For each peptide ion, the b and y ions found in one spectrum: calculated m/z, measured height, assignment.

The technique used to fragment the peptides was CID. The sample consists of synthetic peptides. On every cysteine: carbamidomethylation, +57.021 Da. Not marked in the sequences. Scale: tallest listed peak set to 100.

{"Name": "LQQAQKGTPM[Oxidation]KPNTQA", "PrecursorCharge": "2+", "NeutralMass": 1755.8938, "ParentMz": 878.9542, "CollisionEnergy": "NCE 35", "MZ": [1515.758,1438.747,1387.700,1316.663,1227.651,1188.604,1099.556,1060.509,1003.488,902.440,855.468,834.430,822.412,805.387,770.401,758.383,754.421,719.877,697.399,694.354,658.352,569.304,530.758,530.257,441.246,319.161], "intensity": [3,5,3,11,67,21,5,41,3,100,88,41,7,3,2,13,7,9,18,4,19,14,9,69,11,5], "label": ["y14","b13","y13","y12","b11","y11","b10","y10","y9","y8","b8","b15^2+","y15^2+","y7","b14^2+","y14^2+","b7","b13^2+","b6","y13^2+","y6","b5","y10^2+","y5","b4","y3"]}

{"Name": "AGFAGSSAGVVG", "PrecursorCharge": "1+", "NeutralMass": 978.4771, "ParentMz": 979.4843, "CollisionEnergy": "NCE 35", "MZ": [904.452,851.426,805.384,706.315,704.357,649.294,633.320,578.257,576.299,491.225,489.267], "intensity": [100,2,74,7,3,6,3,2,1,1,1], "label": ["b11","y10","b10","b9","y9","b8","y8","b7","y7","b6","y6"]}

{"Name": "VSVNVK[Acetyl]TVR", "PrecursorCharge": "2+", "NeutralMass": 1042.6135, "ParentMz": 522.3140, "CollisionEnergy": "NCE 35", "MZ": [944.552,869.509,857.520,770.441,758.452,669.393,644.409,545.341,499.287,472.780,429.264,400.219,379.730,375.235,322.708,286.176,274.187,187.108,175.119], "intensity": [10,10,32,4,69,12,30,100,28,17,80,19,7,35,3,3,14,10,13], "label": ["y8","b8","y7","b7","y6","b6","y5","y4","b5","y8^2+","y7^2+","b4","y6^2+","y3","y5^2+","b3","y2","b2","y1"]}

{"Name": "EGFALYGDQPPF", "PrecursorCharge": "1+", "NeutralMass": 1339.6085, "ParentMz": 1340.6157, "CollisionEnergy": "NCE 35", "MZ": [1175.537,1154.552,1078.484,1007.483,981.431,936.446,853.373,823.362,738.346,681.324,660.299,518.261,488.250], "intensity": [2,3,12,8,100,14,10,17,3,8,6,2,2], "label": ["b11","y10","b10","y9","b9","y8","b8","y7","b7","b6","y6","b5","y4"]}

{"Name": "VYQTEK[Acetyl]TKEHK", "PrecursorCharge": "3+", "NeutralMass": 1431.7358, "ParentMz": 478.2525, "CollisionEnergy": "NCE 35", "MZ": [667.341,643.822,585.809,521.780,471.256,406.735,391.198,284.172,263.139], "intensity": [17,3,100,26,2,1,4,1,14], "label": ["y10^2+","b10^2+","y9^2+","y8^2+","y7^2+","y6^2+","b3","y2","b2"]}

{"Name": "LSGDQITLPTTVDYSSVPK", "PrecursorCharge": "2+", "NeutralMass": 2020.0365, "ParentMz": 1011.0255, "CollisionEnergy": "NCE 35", "MZ": [1777.885,1520.821,1407.737,1306.689,1226.663,1193.605,1096.552,995.504,925.499,894.457,828.446,824.943,795.388,715.362,680.361,614.314,597.306,517.298,501.230], "intensity": [3,3,24,14,2,100,1,2,2,3,23,1,6,6,5,5,2,1,3], "label": ["b17","y14","y13","y12","b12","y11","y10","y9","b9","y8","b8","y15^2+","y7","b7","y6","b6","y11^2+","y5","b5"]}

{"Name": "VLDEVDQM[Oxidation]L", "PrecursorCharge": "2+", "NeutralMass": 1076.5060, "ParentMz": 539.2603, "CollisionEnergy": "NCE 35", "MZ": [946.419,865.361,799.383,750.334,671.325,621.291,556.298,522.223,457.229,407.196,328.187,279.137,213.160], "intensity": [22,6,15,3,14,11,64,100,17,11,7,15,5], "label": ["b8","y7","b7","y6","b6","y5","b5","y4","b4","y3","b3","y2","b2"]}

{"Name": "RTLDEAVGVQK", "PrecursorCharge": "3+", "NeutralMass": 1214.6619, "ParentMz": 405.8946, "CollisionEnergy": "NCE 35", "MZ": [686.347,615.310,601.367,535.285,530.330,486.267,479.764,471.256,431.261,421.722,393.211,374.240,371.240,365.708,343.677,308.158,301.187,275.171,265.668,258.156,243.637,216.134,186.124,147.113,129.582], "intensity": [30,17,7,16,36,17,2,9,79,14,100,8,4,3,34,7,5,4,15,2,1,2,1,3,3], "label": ["b6","b5","y6","b10^2+","y5","b4","y9^2+","b9^2+","y4","b8^2+","b7^2+","y3","b3","y7^2+","b6^2+","b5^2+","y6^2+","y2","y5^2+","b2","b4^2+","y4^2+","b3^2+","y1","b2^2+"]}

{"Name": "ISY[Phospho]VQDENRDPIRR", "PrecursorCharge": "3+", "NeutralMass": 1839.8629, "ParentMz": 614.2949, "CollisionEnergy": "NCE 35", "MZ": [1300.521,1185.494,915.350,864.397,833.883,820.881,812.485,786.307,755.832,699.290,671.280,656.384,650.764,649.832,593.250,585.802,543.221,541.357,528.289,463.768,444.304,406.746,331.220,328.696,271.182,201.123,175.119], "intensity": [40,2,2,100,26,67,12,16,3,32,5,3,5,17,27,30,12,21,50,14,13,2,4,4,95,3,4], "label": ["b10","b9","b7","y13^2+","b13^2+","y12^2+","y6","b6","b12^2+","b11^2+","b5","y5","b10^2+","y10^2+","b9^2+","y9^2+","b4","y4","y8^2+","y7^2+","y3","y6^2+","y2","y5^2+","y4^2+","b2","y1"]}